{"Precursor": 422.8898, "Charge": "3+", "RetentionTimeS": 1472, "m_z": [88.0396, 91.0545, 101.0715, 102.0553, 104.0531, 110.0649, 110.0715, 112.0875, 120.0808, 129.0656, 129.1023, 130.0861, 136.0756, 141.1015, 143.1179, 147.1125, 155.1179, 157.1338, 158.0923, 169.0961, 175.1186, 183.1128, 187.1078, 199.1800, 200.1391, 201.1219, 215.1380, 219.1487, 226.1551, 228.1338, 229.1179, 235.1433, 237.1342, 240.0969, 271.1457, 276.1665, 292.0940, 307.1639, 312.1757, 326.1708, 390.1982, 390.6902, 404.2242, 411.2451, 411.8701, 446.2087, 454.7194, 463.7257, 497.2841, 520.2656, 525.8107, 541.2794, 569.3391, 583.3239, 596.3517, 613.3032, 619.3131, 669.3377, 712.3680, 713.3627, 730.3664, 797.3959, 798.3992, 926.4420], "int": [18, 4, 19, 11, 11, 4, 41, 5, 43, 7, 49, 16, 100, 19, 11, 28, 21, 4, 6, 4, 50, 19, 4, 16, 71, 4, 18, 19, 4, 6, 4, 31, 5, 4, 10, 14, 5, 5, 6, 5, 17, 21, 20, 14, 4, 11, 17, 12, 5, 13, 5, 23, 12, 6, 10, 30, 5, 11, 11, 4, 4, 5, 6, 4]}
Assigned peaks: 175.1186 = y1 +R, 276.1665 = y2 +T, 404.2242 = y3 +Q, 541.2794 = y4 +H, 271.1457 = y4²⁺, 669.3377 = y5 +Q, 797.3959 = y6 +Q, 926.4420 = y7 +E, 463.7257 = y7²⁺, 520.2656 = y8²⁺ +L, 228.1338 = b2 +NI, 158.0923 = y1-NH3, 326.1708 = y5-H2O²⁺, 390.1982 = y6-H2O²⁺, 390.6902 = y6-NH3²⁺, 454.7194 = y7-H2O²⁺, 200.1391 = a2, 101.0715 = imm. Q, 102.0553 = imm. E, 110.0715 = imm. H, 112.0875 = imm. R-NH3
Sequence: NILEQQHQTR 0.99
Modified residues: none
Elemental formula: C52H87N19O18
Share of listed intensity explained: 38%
Bonds covered: 8 of 9
Source protein: Polyadenylate-binding protein (PANT1444_LOCUS11531, A0A7S0ETD6)
Organism: Phaeocystis antarctica

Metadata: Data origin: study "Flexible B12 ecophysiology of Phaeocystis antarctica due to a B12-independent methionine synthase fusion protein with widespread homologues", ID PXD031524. The material is from Phaeocystis antarctica. The study examines how the Antarctic haptophyte Phaeocystis antarctica responds to a matrix of iron and vitamin B12 conditions, testing whether it requires B12. Cultures were analysed by label-free shotgun proteomics with proteogenomics, which detected a B12-independent methionine synthase fusion protein (MetE-fusion). Proteins were subjected to digestion with trypsin. What were the spectra measured on? Q Exactive.